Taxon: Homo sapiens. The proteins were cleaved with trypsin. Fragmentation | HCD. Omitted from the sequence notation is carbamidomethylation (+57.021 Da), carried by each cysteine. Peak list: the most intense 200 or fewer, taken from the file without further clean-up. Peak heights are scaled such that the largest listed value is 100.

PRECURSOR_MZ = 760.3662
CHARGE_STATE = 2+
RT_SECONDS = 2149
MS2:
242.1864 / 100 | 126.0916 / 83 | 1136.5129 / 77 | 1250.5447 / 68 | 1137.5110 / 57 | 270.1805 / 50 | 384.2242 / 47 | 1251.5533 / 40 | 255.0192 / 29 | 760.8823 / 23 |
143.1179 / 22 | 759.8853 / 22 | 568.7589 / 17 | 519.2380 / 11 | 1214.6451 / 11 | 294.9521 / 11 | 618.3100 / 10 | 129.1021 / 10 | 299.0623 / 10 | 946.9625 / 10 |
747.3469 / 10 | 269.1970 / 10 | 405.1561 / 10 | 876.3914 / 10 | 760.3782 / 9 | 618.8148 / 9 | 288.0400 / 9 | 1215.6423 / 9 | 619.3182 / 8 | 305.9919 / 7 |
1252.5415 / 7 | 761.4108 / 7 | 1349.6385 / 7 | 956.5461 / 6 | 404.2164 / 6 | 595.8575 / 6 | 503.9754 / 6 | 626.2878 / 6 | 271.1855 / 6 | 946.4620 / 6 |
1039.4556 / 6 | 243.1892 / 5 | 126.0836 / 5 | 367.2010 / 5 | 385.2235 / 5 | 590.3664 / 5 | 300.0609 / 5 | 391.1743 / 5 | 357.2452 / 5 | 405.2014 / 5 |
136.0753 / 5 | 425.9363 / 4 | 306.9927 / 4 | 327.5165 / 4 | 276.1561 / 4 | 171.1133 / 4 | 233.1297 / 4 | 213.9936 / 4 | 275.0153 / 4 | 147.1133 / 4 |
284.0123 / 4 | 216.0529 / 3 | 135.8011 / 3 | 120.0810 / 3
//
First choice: [Acetyl]-KVNPYEEVDQEK [strong] or K[Acetyl]VNPYEEVDQEK [very weak]
These differ only in where the modification sits.
Elemental formula: C66H102N16O25; Calculated monoisotopic mass: 1518.7202 Da; Error: -1.5 ppm; Share of listed intensity explained: 61%; Backbone bonds with an ion: 11 of 11; Source protein: Mitochondrial genome maintenance exonuclease 1 (MGME1, Q9BQP7); Taxon: Homo sapiens; Stretches of unproven order: none
Marked peaks (first sequence): 147.1133 y1, 276.1561 y2, 404.2164 y3, 519.2380 y4, 618.3100 y5, 747.3469 y6, 876.3914 y7, 1039.4556 y8, 1136.5129 y9, 568.7589 y9++, 1250.5447 y10, 1349.6385 y11, 171.1133 b1, 270.1805 b2, 384.2242 b3, 129.1021 y1-H2O, 367.2010 b3-NH3, 143.1179 a1, 242.1864 a2, 136.0753 immonium Y, 243.1892 a2 isotope, 271.1855 b2 isotope, 385.2235 b3 isotope, 619.3182 y5 isotope, 1137.5110 y9 isotope, 1251.5533 y10 isotope